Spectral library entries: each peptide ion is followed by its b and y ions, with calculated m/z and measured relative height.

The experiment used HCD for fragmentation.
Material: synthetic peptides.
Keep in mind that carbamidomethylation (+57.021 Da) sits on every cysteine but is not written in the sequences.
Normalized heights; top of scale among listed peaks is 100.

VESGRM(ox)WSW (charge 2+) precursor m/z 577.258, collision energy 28
<peaks>
205.097, 38% = y1
229.118, 54% = b2
292.129, 30% = y2
316.150, 4% = b3
338.658, 1% = b6^2
431.697, 2% = b7^2
463.203, 10% = y7^2
475.213, 8% = b8^2
478.208, 1% = y3
527.724, 5% = y8^2
529.273, 2% = b5
625.244, 1% = y4
676.308, 6% = b6
781.345, 1% = y5
838.366, 10% = y6
862.388, 29% = b7
925.398, 100% = y7
949.420, 34% = b8
1054.441, 18% = y8
</peaks>

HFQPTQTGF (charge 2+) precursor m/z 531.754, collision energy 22
<peaks>
166.086, 100% = y1
223.108, 54% = y2
285.135, 4% = b2
306.150, 5% = b5^2
324.155, 38% = y3
413.193, 26% = b3
420.704, 13% = b7^2
449.214, 12% = b8^2
452.214, 4% = y4
611.294, 15% = b5
650.314, 25% = y6
739.352, 65% = b6
840.400, 39% = b7
897.421, 61% = b8
</peaks>

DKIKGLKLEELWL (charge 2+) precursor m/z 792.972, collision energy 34
<peaks>
132.102, 14% = y1
244.129, 100% = b2
318.181, 66% = y2
357.213, 81% = b3
448.800, 6% = b8^2
485.308, 17% = b4
513.321, 13% = b9^2
542.330, 13% = b5
577.843, 25% = b10^2
634.385, 37% = b11^2
655.414, 29% = b6
727.424, 21% = b12^2
735.458, 47% = y12^2
896.593, 16% = b8
930.529, 5% = y7
1025.635, 22% = b9
1154.678, 22% = b10
1228.730, 9% = y10
1267.762, 48% = b11
</peaks>

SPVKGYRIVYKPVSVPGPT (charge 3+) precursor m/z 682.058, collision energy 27
<peaks>
120.066, 4% = y1
185.092, 7% = b2
217.118, 67% = y2
235.142, 1% = b5^2
274.140, 14% = y3
284.160, 9% = b3
371.193, 100% = y4
394.724, 1% = b7^2
412.255, 4% = b4
469.277, 1% = b5
470.261, 2% = y5
500.801, 1% = b9^2
582.332, 2% = b10^2
646.380, 5% = b11^2
656.361, 1% = y7
694.906, 2% = b12^2
744.440, 6% = b13^2
753.414, 1% = y8
787.956, 5% = b14^2
788.441, 7% = b7
788.448, 7% = y14^2
816.959, 5% = y15^2
837.490, 57% = b15^2
881.007, 2% = y16^2
881.509, 4% = y9
886.017, 1% = b16^2
914.528, 13% = b17^2
1000.594, 3% = b9
1163.657, 4% = b10
1291.752, 3% = b11
</peaks>

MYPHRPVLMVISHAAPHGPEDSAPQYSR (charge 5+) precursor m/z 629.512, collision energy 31
<peaks>
175.119, 13% = y1
262.151, 7% = y2
295.111, 22% = b2
325.666, 85% = y5^2
425.214, 31% = y3
553.273, 20% = y4
563.288, 6% = b9^2
573.933, 9% = y16^3
575.262, 13% = y10^2
603.773, 7% = y11^2
612.823, 12% = b10^2
640.638, 6% = y18^3
650.326, 100% = y5
672.302, 8% = y12^2
720.829, 10% = y13^2
756.347, 6% = y14^2
779.386, 13% = b21^3
791.866, 10% = y15^2
808.395, 28% = y7
808.396, 28% = b22^3
860.395, 13% = y16^2
903.911, 13% = y17^2
923.422, 11% = y8
960.453, 8% = y18^2
1052.464, 6% = y9
</peaks>

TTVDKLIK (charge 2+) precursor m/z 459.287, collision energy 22
<peaks>
147.113, 21% = y1
203.103, 47% = b2
260.197, 6% = y2
358.239, 13% = y6^2
373.281, 3% = y3
408.763, 28% = y7^2
417.198, 5% = b4
501.376, 13% = y4
545.293, 1% = b5
616.403, 25% = y5
658.377, 11% = b6
715.471, 100% = y6
771.461, 25% = b7
816.519, 11% = y7
</peaks>

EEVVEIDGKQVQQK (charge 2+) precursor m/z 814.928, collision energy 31
<peaks>
147.113, 11% = y1
259.092, 100% = b2
275.171, 16% = y2
358.161, 75% = b3
403.230, 18% = y3
457.229, 27% = b4
502.298, 14% = y4
522.296, 11% = y9^2
586.272, 22% = b5
586.817, 9% = y10^2
630.357, 20% = y5
636.351, 42% = y11^2
685.886, 23% = y12^2
699.356, 10% = b6
930.500, 75% = y8
1043.584, 49% = y9
1127.558, 7% = b10
1172.627, 67% = y10
1226.626, 9% = b11
1271.695, 34% = y11
1370.764, 7% = y12
</peaks>

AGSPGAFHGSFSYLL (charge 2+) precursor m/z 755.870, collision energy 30
<peaks>
129.066, 7% = b2
132.102, 23% = y1
216.098, 20% = b3
245.186, 100% = y2
313.151, 2% = b4
370.172, 3% = b5
408.249, 4% = y3
441.209, 4% = b6
508.733, 5% = b11^2
552.249, 15% = b12^2
588.278, 3% = b7
599.798, 2% = y11^2
633.781, 14% = b13^2
648.325, 4% = y12^2
690.323, 3% = b14^2
725.337, 16% = b8
782.358, 7% = b9
869.390, 13% = b10
923.462, 5% = y8
1016.458, 18% = b11
1070.531, 4% = y9
1103.490, 44% = b12
1141.568, 2% = y10
1198.589, 5% = y11
1266.554, 79% = b13
1295.642, 10% = y12
1379.638, 11% = b14
</peaks>

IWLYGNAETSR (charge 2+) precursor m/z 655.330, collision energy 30
<peaks>
175.119, 3% = y1
262.151, 1% = y2
300.171, 84% = b2
363.199, 4% = y3
413.255, 15% = b3
449.207, 2% = y8^2
492.241, 4% = y4
505.749, 2% = y9^2
563.278, 5% = y5
598.788, 3% = y10^2
633.340, 1% = b5
677.321, 7% = y6
734.343, 50% = y7
897.406, 85% = y8
1010.490, 100% = y9
1196.569, 6% = y10
</peaks>

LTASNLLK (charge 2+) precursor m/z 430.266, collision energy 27
<peaks>
147.113, 19% = y1
215.139, 31% = b2
260.197, 5% = y2
487.251, 5% = b5
574.356, 17% = y5
645.393, 100% = y6
746.441, 67% = y7
</peaks>

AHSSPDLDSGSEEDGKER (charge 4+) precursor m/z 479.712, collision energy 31
<peaks>
175.119, 31% = y1
209.103, 31% = b2
240.614, 6% = b5^2
245.143, 10% = y4^2
296.135, 13% = b3
298.127, 14% = b6^2
304.162, 14% = y2
365.163, 21% = y10^3
367.177, 6% = y6^2
383.167, 32% = b4
431.699, 8% = y7^2
475.215, 28% = y8^2
489.278, 35% = y4
503.725, 67% = y9^2
538.229, 13% = b16^3
547.241, 76% = y10^2
595.247, 100% = b6
604.305, 33% = y5
604.755, 54% = y11^2
661.297, 6% = y12^2
708.331, 12% = b7
733.348, 33% = y6
823.358, 11% = b8
862.390, 24% = y7
949.422, 8% = y8
1006.444, 10% = y9
</peaks>

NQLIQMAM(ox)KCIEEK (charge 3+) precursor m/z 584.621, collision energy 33
<peaks>
147.113, 62% = y1
243.109, 100% = b2
276.155, 38% = y2
356.193, 34% = b3
405.198, 12% = y3
512.744, 16% = y8^2
518.282, 9% = y4
578.264, 42% = y9^2
642.293, 50% = y10^2
678.313, 32% = y5
698.835, 81% = y11^2
755.377, 90% = y12^2
806.408, 23% = y6
953.443, 17% = y7
1024.480, 36% = y8
1155.521, 27% = y9
</peaks>

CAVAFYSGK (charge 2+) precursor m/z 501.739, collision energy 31
<peaks>
147.113, 7% = y1
204.134, 14% = y2
232.075, 82% = b2
291.166, 38% = y3
331.143, 46% = b3
336.671, 1% = y6^2
402.181, 5% = b4
454.230, 32% = y4
549.249, 2% = b5
601.298, 40% = y5
672.335, 100% = y6
771.404, 99% = y7
842.441, 18% = y8
</peaks>